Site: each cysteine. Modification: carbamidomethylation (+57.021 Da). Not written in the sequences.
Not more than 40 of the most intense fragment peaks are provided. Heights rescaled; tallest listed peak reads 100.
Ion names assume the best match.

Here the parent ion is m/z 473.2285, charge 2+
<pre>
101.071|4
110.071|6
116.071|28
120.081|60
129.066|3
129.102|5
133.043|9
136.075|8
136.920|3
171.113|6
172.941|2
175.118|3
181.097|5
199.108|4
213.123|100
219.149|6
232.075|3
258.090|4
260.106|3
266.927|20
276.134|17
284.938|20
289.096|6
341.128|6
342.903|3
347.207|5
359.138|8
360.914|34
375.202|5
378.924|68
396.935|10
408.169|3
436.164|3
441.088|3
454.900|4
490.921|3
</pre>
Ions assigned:
a2 101.071
y1 116.071
immonium F 120.081
b2 129.066
immonium C(cam) 133.043
int PT-CO 171.113
int PT-H2O 181.097
int PT 199.108
y2 213.123
int CP 258.090
int VC 260.106
b3 276.134
int CPT-H2O 341.128
a4 347.207
int CPT 359.138
b4 375.202
Proposed sequence: AGFVCPTPP (high)
Modifications: only the fixed ones
Mass error: -0.1 ppm
Matched intensity: 55%
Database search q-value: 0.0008
Precursor neutral mass: 944.442 Da
Termini: one end was not made by the enzyme
Residues whose order the peaks leave open: A1-G2, C5-T7

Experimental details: organism=Rattus norvegicus. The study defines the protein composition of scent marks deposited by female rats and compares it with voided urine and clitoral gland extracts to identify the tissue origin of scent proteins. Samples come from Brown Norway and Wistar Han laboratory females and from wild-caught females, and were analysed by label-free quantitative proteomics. Experimental condition: method: nanoLC-MS/MS, data-dependent acquisition, label-free. Proteolysis: trypsin.